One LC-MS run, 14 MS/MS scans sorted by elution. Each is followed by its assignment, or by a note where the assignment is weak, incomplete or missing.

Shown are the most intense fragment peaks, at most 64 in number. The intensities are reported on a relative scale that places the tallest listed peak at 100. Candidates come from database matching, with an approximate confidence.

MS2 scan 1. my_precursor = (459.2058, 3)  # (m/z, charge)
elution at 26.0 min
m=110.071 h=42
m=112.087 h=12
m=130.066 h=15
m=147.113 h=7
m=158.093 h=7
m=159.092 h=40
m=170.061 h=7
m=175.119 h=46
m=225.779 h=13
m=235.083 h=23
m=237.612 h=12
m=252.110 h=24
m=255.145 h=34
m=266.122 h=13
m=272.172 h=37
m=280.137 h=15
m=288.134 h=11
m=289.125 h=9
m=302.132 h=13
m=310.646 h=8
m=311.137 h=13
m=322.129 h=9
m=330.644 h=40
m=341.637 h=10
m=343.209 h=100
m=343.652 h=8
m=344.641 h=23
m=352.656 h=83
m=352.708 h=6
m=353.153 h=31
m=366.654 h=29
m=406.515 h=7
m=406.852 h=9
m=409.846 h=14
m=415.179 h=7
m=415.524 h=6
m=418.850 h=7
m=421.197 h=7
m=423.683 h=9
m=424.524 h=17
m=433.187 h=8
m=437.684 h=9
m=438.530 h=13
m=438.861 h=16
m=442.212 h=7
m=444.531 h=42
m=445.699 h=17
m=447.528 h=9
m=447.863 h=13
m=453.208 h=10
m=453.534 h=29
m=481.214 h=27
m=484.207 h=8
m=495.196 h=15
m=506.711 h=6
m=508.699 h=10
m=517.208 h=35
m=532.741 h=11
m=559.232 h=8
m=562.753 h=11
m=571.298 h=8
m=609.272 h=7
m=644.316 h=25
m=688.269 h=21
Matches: {"NHIVTEWDAPR, carrying a calcium ion in place of two protons (+37.947 Da) at an undetermined site": "90%"}
Observed mass: 1374.596 Da
What each peak is:
mz,ion
343.209,y3
175.119,y1
110.071,imm(H)
159.092,imm(W)
272.172,y2
517.208,b8++
255.145,y2-NH3
453.534,prec-NH3+++
366.654,b6++
644.316,y5
252.110,b2
235.083,b2-NH3
112.087,imm(R-NH3)
562.753,y9++
508.699,b8-NH3++
453.208,prec-H2O+++
421.197,y10+++
158.093,y1-NH3

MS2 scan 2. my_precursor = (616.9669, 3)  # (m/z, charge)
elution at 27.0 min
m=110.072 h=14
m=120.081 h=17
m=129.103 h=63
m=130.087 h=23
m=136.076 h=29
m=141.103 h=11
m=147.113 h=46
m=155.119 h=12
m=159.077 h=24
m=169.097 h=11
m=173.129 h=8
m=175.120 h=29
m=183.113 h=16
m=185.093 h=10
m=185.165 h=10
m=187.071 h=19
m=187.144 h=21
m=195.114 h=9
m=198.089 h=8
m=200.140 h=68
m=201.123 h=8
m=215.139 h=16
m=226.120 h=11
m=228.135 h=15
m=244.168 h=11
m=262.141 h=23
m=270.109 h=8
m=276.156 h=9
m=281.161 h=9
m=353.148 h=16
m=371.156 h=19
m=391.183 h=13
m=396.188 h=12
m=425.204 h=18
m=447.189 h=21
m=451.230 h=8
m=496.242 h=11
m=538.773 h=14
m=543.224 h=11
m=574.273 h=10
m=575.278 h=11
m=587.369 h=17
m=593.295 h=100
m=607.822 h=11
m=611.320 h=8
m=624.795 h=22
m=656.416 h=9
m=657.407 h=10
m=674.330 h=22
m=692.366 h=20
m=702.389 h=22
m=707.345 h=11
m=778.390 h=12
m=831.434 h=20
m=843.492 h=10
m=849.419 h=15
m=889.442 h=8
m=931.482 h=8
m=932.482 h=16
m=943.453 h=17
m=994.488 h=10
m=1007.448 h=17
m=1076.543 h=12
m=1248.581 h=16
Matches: {"DATTIVGDGSTQ(+0.98)DAVNKR": "99%"}
Bonds covered: 9 of 17
Observed mass: 1847.879 Da
Order not fixed by the main ion series: D1-A2, T3-I5, G7-D8, G9-S10, A14-K17
What each peak is:
mz,ion
175.120,y1
159.077,a2
624.795,y12++
674.330,y13++
702.389,y6
831.434,y7
187.071,b2
371.156,b4-H2O
587.369,y5
1248.581,y12
932.482,y8
538.773,y10++
1076.543,y10
270.109,b3-H2O

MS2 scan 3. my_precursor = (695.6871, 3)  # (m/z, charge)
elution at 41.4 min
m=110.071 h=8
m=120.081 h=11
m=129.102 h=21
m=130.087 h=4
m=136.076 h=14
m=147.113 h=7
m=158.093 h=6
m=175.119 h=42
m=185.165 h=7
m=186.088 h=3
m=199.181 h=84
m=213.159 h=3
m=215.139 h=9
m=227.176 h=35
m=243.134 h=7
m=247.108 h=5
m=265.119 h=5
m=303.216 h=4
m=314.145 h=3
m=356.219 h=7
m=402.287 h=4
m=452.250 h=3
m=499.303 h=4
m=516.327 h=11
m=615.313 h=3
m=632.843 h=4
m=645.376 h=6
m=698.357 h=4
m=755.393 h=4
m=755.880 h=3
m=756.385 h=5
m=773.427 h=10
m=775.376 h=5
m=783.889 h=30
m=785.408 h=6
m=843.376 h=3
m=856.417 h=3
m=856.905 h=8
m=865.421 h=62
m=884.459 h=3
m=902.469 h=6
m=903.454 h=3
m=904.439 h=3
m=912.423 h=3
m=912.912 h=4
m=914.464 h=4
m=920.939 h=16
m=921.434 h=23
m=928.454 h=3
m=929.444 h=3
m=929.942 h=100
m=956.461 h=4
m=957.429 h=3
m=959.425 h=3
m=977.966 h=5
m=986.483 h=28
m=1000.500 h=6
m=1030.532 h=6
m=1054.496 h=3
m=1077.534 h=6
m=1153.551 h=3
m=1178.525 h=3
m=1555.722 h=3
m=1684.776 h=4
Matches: unidentified
Observed mass: 2084.039 Da

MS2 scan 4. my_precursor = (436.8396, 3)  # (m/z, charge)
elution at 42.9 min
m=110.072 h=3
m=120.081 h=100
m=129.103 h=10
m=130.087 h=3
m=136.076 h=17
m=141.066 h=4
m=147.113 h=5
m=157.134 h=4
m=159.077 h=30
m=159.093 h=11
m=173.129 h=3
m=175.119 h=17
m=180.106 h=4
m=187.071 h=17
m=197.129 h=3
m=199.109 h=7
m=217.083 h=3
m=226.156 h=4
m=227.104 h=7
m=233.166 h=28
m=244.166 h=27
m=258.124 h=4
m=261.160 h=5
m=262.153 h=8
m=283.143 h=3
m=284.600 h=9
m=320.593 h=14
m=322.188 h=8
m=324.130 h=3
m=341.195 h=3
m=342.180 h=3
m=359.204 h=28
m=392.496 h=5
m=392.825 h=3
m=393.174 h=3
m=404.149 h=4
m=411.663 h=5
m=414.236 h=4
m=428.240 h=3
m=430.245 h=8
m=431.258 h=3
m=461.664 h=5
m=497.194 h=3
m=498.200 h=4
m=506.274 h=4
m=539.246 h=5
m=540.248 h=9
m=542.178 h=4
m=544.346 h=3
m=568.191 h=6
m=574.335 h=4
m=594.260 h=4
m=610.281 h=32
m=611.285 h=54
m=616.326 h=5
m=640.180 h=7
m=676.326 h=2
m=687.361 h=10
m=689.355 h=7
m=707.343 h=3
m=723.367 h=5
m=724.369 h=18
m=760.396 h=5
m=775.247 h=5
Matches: {"DEEIDYFPSR, carrying a calcium ion in place of two protons (+37.947 Da) at an undetermined site": "90%"}
Observed mass: 1307.497 Da
What each peak is:
mz,ion
120.081,imm(F)
359.204,y3
136.076,imm(Y)
175.119,y1
262.153,y2
640.180,b5
411.663,y6++
180.106,y3++
506.274,y4
341.195,y3-H2O
217.083,a2
342.180,y3-NH3

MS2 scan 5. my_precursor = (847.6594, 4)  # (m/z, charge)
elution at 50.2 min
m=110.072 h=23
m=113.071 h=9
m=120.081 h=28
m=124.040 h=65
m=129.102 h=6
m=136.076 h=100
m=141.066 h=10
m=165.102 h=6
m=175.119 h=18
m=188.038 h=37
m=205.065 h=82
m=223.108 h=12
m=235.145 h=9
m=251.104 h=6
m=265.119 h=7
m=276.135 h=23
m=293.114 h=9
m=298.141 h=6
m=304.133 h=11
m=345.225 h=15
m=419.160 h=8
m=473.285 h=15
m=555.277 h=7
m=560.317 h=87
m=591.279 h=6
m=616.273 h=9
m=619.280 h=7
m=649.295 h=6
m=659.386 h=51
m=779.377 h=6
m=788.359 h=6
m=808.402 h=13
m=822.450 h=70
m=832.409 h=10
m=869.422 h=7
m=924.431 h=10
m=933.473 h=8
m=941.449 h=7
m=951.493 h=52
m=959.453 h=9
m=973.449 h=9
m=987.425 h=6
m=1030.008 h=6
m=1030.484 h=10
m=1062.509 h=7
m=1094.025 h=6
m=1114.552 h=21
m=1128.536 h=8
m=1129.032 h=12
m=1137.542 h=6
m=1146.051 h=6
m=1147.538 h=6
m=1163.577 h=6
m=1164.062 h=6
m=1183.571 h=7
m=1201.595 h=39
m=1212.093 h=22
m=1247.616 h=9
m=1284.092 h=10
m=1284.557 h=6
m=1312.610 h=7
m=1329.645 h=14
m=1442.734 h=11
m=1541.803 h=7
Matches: no peptide assigned
Observed mass: 3386.608 Da

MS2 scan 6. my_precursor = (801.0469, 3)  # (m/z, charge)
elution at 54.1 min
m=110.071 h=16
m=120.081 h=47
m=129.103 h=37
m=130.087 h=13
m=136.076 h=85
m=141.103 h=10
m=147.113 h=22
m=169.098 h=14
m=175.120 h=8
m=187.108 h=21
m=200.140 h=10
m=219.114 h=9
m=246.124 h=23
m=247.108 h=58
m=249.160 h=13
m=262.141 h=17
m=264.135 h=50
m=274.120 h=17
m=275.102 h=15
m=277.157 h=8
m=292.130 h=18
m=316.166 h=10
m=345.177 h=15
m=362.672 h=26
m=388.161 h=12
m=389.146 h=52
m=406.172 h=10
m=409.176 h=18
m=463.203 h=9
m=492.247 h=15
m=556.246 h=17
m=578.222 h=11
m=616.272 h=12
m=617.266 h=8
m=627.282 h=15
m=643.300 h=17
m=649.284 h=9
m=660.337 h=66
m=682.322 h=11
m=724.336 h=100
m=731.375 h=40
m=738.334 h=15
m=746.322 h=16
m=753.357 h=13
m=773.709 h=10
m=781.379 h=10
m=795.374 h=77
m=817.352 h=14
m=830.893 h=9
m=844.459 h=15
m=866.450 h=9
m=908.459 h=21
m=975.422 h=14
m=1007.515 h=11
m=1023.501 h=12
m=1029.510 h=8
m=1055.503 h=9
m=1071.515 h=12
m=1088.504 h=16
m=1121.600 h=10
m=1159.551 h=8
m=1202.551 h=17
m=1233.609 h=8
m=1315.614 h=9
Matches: {"QYNLDNKLDGFYIAPAFM(+15.99)DK with a sodium ion in place of a proton (+21.982 Da); the site is not settled": "90%"}
Observed mass: 2400.119 Da
What each peak is:
mz,ion
724.336,y6
136.076,imm(Y)
795.374,y7
660.337,y6-CH4SO
389.146,b3-NH3
264.135,a2
120.081,imm(F)
731.375,y7-CH4SO
129.103,y1-H2O
362.672,y6++
147.113,y1
908.459,y8
292.130,b2
409.176,y3
274.120,b2-H2O
262.141,y2
556.246,y4
275.102,b2-NH3
492.247,y4-CH4SO
627.282,y5
844.459,y8-CH4SO
345.177,y3-CH4SO
738.334,b12-H2O++
169.098,int. AP
130.087,y1-NH3
249.160,int. YI-CO
1023.501,y18-CH4SO++
616.272,b5-H2O
1071.515,y9
388.161,b3-H2O
141.103,int. AP-CO
406.172,b3
316.166,int. PAF
830.893,b14-NH3++
219.114,int. AF
1055.503,y18++
463.203,int. PAFM(+15.99)
277.157,int. YI

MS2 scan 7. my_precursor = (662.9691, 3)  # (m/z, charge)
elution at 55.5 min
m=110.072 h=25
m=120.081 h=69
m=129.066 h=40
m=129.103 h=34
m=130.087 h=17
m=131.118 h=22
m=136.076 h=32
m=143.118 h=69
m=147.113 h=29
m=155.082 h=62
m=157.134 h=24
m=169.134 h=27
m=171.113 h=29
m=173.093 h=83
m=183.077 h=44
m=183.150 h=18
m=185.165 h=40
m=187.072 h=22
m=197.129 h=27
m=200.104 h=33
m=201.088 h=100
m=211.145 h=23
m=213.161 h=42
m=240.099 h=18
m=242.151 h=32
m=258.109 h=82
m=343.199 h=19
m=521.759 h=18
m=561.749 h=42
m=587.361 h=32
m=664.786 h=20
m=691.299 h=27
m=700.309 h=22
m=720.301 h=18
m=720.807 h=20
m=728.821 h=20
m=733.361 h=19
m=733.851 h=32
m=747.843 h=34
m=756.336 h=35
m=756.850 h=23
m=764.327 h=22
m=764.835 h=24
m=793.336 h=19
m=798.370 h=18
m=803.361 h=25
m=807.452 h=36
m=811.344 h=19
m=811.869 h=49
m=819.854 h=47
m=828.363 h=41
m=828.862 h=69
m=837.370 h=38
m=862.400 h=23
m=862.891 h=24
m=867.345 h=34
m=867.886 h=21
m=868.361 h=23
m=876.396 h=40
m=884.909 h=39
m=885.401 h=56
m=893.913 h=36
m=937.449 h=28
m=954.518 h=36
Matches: {"EAIQEQMDRFILQEQA plus a calcium ion in place of two protons (+37.947 Da), site not determined": "40%"}
Observed mass: 1985.885 Da
What each peak is:
mz,ion
201.088,b2
173.093,a2
120.081,imm(F)
828.862,y13-NH3++
885.401,b14++
811.869,b13-H2O++
183.077,b2-H2O
828.363,y13-H2O++
876.396,b14-H2O++
884.909,y14-H2O++
837.370,y13++
893.913,y14++
747.843,b12-H2O++
200.104,y2-H2O
691.299,b11-H2O++
764.835,y12-NH3++
756.850,b12++
764.327,y12-H2O++
700.309,b11++

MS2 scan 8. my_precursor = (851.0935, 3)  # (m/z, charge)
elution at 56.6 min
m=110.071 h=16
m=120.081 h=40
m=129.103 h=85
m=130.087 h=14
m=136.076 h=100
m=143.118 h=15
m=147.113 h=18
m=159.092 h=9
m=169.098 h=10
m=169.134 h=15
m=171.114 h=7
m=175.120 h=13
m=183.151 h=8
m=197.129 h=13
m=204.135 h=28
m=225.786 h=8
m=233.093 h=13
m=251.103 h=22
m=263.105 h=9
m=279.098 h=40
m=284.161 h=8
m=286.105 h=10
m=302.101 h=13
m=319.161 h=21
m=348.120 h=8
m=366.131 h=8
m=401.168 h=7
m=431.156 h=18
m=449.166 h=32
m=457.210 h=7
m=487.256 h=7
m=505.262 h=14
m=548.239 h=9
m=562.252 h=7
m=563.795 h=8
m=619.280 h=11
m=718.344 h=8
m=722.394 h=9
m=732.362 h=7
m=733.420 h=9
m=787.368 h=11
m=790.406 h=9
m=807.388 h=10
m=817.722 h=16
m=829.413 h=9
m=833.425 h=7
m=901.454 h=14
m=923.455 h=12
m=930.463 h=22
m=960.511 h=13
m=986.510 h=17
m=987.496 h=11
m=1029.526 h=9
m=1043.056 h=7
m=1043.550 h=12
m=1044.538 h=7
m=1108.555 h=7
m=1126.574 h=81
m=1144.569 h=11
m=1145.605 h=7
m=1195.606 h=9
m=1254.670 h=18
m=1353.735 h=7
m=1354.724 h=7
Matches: {"YDSTLGIFDADVKPVGT(-18.01)DGISVDGK": "75%", "YDSTLGIFDADVKPVGTD(-18.01)GISVDGK": "10%"}
Observed mass: 2550.259 Da
What each peak is for the first candidate:
mz,ion
136.076,imm(Y)
129.103,y1-H2O
1126.574,y12
279.098,b2
120.081,imm(F)
449.166,b4-H2O
204.135,y2
930.463,y10
251.103,a2
319.161,y3
147.113,y1
1254.670,y13
986.510,y20++
169.134,int. PV-CO
143.118,int. LG-CO
901.454,y18++
130.087,y1-NH3
505.262,y5
302.101,int. DAD
197.129,int. PV
1043.550,y21++ isotope
619.280,b6-H2O
1029.526,y11
263.105,int. FD
790.406,y8
348.120,b3-H2O
563.795,y12++
366.131,b3
562.252,b5-H2O
457.210,y10-NH3++
171.114,int. LG
1108.555,y12-H2O
1043.056,y21++
732.362,b7-H2O
487.256,y5-H2O
401.168,int. DADV
1353.735,y14

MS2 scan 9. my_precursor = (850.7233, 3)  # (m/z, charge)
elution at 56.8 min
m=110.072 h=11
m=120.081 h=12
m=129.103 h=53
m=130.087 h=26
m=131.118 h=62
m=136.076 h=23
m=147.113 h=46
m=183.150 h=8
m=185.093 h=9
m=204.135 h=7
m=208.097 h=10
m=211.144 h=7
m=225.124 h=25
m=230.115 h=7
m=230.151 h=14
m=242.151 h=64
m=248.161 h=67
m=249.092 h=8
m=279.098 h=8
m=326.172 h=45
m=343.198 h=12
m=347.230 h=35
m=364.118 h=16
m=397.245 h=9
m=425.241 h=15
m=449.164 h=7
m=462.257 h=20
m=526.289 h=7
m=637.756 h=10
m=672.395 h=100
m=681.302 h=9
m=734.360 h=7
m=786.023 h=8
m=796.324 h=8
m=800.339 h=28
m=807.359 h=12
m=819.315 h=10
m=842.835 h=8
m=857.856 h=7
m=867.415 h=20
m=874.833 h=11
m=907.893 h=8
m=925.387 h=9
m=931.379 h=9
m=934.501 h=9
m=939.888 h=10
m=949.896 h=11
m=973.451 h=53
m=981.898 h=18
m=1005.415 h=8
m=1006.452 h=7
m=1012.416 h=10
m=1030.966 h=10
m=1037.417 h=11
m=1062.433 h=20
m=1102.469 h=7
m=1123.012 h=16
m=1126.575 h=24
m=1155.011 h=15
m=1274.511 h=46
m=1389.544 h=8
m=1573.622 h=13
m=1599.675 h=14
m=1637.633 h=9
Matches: {"IQTM(+15.99)DPDHEDRFDFDPLDVTK": "99%"}
Bonds covered: 11 of 20
Observed mass: 2549.148 Da
Order not fixed by the main ion series: I1-Q2, P6-D7, H8-E9, D10-D15, P16-L17
What each peak is:
mz,ion
672.395,y6
248.161,y2
242.151,b2
129.103,y1-H2O
973.451,y16++
147.113,y1
326.172,b3-NH3
347.230,y3
130.087,y1-NH3
225.124,b2-NH3
867.415,y14++
462.257,y4
364.118,int. TM(+15.99)D
1123.012,y19-CH4SO++
1155.011,y19++
425.241,int. PLDV
230.151,y2-H2O
343.198,b3
120.081,imm(F)
110.072,imm(H)
939.888,b15++
1030.966,y17++
931.379,b15-NH3++
249.092,int. TM(+15.99)
183.150,int. PL-CO
1102.469,b18++
734.360,y12++
230.115,int. QT
211.144,int. PL
526.289,int. PLDVT

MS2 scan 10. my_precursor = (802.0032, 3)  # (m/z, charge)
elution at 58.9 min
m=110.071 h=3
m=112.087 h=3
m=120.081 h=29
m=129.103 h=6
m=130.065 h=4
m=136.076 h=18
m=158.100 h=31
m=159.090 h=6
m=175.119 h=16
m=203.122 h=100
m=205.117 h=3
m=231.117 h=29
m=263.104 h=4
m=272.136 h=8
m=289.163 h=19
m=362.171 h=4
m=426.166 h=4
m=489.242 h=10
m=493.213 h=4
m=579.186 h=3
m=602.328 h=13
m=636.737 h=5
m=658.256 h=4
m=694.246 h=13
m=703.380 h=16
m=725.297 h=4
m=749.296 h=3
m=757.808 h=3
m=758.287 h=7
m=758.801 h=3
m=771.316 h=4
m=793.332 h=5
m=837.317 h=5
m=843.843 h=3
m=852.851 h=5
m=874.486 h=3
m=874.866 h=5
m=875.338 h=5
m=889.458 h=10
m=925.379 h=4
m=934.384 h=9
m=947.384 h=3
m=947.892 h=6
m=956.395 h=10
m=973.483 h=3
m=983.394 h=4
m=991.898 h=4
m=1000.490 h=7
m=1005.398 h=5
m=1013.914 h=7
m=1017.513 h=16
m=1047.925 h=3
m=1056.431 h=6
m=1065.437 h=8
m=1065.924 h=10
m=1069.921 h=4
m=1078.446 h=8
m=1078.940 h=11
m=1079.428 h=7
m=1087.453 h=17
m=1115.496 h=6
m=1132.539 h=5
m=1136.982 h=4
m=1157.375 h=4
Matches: {"MVFDYYASGAEDQWTLAENR and a potassium ion in place of a proton (+37.956 Da), position not fixed by the fragments": "90%"}
Observed mass: 2402.988 Da
What each peak is:
mz,ion
203.122,a2
231.117,b2
120.081,imm(F)
289.163,y2
136.076,imm(Y)
1087.453,y18++
1017.513,y8
175.119,y1
703.380,y6
602.328,y5
1078.940,y18-NH3++
889.458,y7
489.242,y4
956.395,y16++
272.136,y2-NH3
1078.446,y18-H2O++
1000.490,y8-NH3
1013.914,y17++
159.090,imm(W)
947.892,y16-NH3++
1132.539,y9
1005.398,y17-NH3++
874.866,y15++
793.332,y14++
263.104,int. FD
493.213,b4
725.297,y18+++
1136.982,y19++
426.166,int. FDY
362.171,int. VFD
112.087,imm(R-NH3)

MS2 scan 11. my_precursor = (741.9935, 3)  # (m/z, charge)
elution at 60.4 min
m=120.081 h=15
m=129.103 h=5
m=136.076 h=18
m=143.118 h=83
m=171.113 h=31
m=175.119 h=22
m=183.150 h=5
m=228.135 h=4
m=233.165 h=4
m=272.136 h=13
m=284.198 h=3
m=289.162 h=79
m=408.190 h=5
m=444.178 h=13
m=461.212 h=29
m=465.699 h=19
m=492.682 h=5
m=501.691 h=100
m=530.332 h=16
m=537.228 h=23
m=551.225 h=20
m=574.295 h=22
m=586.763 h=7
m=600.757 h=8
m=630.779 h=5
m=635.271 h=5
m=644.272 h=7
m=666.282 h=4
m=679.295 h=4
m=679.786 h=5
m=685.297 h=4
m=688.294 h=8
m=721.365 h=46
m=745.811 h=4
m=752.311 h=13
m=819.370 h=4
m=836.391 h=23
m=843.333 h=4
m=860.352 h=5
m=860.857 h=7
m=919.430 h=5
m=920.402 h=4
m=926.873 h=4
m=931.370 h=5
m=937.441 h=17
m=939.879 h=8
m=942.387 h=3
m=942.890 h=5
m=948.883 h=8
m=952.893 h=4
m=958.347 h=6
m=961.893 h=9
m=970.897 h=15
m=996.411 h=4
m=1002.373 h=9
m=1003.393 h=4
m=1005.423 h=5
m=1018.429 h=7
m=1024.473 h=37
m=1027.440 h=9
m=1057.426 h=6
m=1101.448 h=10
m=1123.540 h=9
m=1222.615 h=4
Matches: {"GILGYTEDDVVSTDFIGDNR plus a calcium ion in place of two protons (+37.947 Da), site not determined": "45%", "GILGYTEDDVVSTDFLGDNR with a calcium ion in place of two protons (+37.947 Da) (unlocalised)": "45%"}
Observed mass: 2222.959 Da
What each peak is for the first candidate:
mz,ion
143.118,a2
289.162,y2
721.365,y6
1024.473,y9
171.113,b2
461.212,y4
836.391,y7
574.295,y5
175.119,y1
136.076,imm(Y)
937.441,y8
970.897,y17++
120.081,imm(F)
272.136,y2-NH3
1101.448,b10
1002.373,b9
1027.440,y18++
1123.540,y10
961.893,y17-H2O++
860.857,y15++
1018.429,y18-H2O++
919.430,y8-H2O
942.890,y16++ isotope
745.811,y13++
685.297,y18+++
1222.615,y11
819.370,y7-NH3
284.198,b3
942.387,y16++

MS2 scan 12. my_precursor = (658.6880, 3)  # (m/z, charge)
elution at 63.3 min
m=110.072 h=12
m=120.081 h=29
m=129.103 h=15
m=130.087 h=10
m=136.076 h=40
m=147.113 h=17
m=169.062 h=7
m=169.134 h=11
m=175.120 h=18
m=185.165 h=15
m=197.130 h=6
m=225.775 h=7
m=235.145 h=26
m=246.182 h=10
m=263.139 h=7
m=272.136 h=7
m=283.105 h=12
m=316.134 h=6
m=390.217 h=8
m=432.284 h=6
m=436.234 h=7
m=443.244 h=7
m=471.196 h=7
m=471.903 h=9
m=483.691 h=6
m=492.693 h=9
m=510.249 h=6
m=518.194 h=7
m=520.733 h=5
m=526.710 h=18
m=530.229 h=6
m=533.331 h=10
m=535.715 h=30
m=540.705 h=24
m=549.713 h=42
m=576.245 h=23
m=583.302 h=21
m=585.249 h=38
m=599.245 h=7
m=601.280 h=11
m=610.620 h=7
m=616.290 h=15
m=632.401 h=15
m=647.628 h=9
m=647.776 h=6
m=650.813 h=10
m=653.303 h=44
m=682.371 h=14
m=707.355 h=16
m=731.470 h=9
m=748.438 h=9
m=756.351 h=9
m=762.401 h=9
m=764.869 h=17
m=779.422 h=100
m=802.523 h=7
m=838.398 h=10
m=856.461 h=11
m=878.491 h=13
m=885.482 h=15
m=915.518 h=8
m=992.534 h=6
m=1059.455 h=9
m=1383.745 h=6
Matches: {"VYNTLTDTELAVVTSVVK plus a sodium ion in place of a proton (+21.982 Da), site not determined": "75%"}
Observed mass: 1973.042 Da
What each peak is:
mz,ion
136.076,imm(Y)
235.145,a2
147.113,y1
129.103,y1-H2O
632.401,y6
856.461,y16++
246.182,y2
533.331,y5
130.087,y1-NH3
1059.455,b9
731.470,y7
263.139,b2
432.284,y4
1383.745,y13

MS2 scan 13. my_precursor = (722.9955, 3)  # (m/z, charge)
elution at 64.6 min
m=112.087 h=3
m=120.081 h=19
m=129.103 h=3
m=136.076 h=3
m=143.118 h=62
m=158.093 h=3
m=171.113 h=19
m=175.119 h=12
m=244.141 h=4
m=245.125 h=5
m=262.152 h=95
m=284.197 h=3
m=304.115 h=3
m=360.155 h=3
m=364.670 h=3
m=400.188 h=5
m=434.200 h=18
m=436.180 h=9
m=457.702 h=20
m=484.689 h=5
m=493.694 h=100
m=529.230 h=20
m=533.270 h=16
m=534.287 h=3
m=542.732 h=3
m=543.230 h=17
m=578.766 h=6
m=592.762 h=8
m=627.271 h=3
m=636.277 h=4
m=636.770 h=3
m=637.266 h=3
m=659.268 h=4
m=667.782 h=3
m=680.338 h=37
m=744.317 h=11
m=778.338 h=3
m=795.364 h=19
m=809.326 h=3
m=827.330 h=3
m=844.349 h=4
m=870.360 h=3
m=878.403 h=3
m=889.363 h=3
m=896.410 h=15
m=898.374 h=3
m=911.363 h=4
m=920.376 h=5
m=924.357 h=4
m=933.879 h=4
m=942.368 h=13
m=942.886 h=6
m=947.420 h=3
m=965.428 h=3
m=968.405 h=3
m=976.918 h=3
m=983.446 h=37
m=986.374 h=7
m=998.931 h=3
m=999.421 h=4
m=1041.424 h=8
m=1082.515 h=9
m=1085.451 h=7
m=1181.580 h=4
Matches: {"GILGFTEDDVVSTDFVGDSR, carrying a potassium ion in place of a proton (+37.956 Da) at an undetermined site": "90%"}
Observed mass: 2165.965 Da
What each peak is:
mz,ion
262.152,y2
143.118,a2
983.446,y9
680.338,y6
120.081,imm(F)
171.113,b2
795.364,y7
434.200,y4
533.270,y5
896.410,y8
175.119,y1
1082.515,y10
1085.451,b10
245.125,y2-NH3
933.879,y17-NH3++
659.268,y12-NH3++
244.141,y2-H2O
1181.580,y11
778.338,y7-NH3
878.403,y8-H2O
667.782,y12++
158.093,y1-NH3
965.428,y9-H2O
998.931,y18++
112.087,imm(R-NH3)
360.155,y3-NH3
304.115,int. STD
284.197,b3

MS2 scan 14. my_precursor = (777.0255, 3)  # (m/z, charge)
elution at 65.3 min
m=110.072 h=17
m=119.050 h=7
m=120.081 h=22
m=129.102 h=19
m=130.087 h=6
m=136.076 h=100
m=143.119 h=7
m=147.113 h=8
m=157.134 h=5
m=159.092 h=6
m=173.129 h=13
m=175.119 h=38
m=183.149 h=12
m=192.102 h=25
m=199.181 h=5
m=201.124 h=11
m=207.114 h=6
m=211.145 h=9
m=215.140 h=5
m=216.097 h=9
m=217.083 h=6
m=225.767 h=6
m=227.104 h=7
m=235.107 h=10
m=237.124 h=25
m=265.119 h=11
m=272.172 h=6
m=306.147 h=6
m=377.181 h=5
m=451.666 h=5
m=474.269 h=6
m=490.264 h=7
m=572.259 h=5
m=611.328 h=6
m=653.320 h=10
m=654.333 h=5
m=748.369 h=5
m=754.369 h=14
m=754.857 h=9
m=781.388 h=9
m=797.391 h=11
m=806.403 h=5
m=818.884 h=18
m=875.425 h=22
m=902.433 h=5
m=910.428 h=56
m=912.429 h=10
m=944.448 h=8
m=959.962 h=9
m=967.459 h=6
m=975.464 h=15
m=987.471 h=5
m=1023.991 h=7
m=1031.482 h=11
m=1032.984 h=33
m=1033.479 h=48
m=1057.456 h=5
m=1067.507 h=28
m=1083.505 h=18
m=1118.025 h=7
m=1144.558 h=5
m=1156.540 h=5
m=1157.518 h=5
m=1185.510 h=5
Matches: {"YTDEALEAAAQLSYQYISDR with a sodium ion in place of a proton (+21.982 Da); the site is not settled": "90%"}
Observed mass: 2328.055 Da
What each peak is:
mz,ion
136.076,imm(Y)
1033.479,y18++ isotope
175.119,y1
1032.984,y18++
237.124,a2
875.425,y15++
818.884,y14++
1083.505,y19++
975.464,y17++
173.129,int. LS-CO
201.124,int. LS
1031.482,y8
265.119,b2
653.320,y5
781.388,y6
944.448,y7
490.264,y4
217.083,int. TD
902.433,y16-NH3++
377.181,y3
1185.510,b11
1144.558,y9
1157.518,a11
1057.456,b10

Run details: Digestion was done with trypsin. The method of fragmentation was HCD.